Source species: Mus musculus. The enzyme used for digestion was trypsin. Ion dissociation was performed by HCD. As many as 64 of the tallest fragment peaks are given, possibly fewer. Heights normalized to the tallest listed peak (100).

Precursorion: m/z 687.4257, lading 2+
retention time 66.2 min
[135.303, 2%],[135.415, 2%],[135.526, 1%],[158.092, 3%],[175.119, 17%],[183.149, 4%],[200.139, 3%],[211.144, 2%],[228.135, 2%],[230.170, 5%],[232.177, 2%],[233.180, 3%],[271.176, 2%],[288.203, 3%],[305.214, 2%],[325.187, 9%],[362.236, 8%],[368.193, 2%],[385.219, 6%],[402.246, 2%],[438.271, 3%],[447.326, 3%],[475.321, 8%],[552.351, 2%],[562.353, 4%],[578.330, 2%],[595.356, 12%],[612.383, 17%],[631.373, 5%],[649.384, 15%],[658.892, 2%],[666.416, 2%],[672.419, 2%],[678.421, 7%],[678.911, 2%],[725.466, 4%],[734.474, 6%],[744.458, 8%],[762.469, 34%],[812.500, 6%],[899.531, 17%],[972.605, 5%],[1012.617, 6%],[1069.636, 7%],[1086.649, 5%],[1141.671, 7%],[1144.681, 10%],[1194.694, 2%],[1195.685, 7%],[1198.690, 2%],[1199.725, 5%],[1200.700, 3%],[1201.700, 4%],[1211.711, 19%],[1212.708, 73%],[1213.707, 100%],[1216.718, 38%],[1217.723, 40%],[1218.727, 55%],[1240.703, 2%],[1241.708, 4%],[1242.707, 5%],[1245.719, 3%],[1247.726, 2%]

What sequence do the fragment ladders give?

Precursor m/z = 687.4257, charge = 2+, neutral mass = 1372.837 Da.

The y-ion series, read from the C-terminus, with a start of 19.018 (water plus a proton):
y1 175.119: +156.101 = R
y2 288.203: +113.084 = L/I
y3 402.246: +114.043 = N
y5 612.383: +210.137 = a gap that fits L/I + P (order open)
y6 725.466: +113.083 = L/I
y7 812.500: +87.034 = S
y8 899.531: +87.031 = S
y9 1012.617: +113.086 = L/I
What is left from the last y ion to MH+: 361.23 = G with the terminal +304.21

b series | from N-terminus | start H+ (1.007):
b1 362.236: +361.229 = G with the terminal +304.21
b2 475.321: +113.085 = L/I
b3 562.353: +87.032 = S
b4 649.384: +87.031 = S
b5 762.469: +113.085 = L/I
b7 972.605: +210.136 = a gap that fits L/I + P (order open)
b8 1086.649: +114.044 = N
b9 1199.725: +113.076 = L/I
The last b ion falls 156.11 short of MH+ minus water, which corresponds to R

Combined: [TMTpro]-GLSSL(210.136 Da)NLR. These steps give only the mass of each gap. L stands for leucine or isoleucine, which have the same mass.

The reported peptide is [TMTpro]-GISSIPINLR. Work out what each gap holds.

210.136 Da is PI, whose residues add up to 210.137.
Total: 1372.836 Da calculated, 1372.837 Da from the precursor.

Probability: 0.99
Ion assignments: 158.092 = y1-NH3 | 175.119 = y1 | 271.176 = y2-NH3 | 288.203 = y2 | 305.214 = cleaved tag | 325.187 = internal-PIN | 362.236 = b1 | 385.219 = y3-NH3 | 402.246 = y3 | 438.271 = internal-IPIN | 447.326 = a2 | 475.321 = b2 | 562.353 = b3 | 595.356 = y5-NH3 | 612.383 = y5 | 631.373 = b4-H2O | 649.384 = b4 | 678.421 = prec-H2O^2+ | 678.911 = prec-NH3^2+ | 725.466 = y6 | 734.474 = a5 | 744.458 = b5-H2O | 762.469 = b5 | 812.500 = y7 | 899.531 = y8 | 972.605 = b7 | 1012.617 = y9 | 1086.649 = b8 | 1199.725 = b9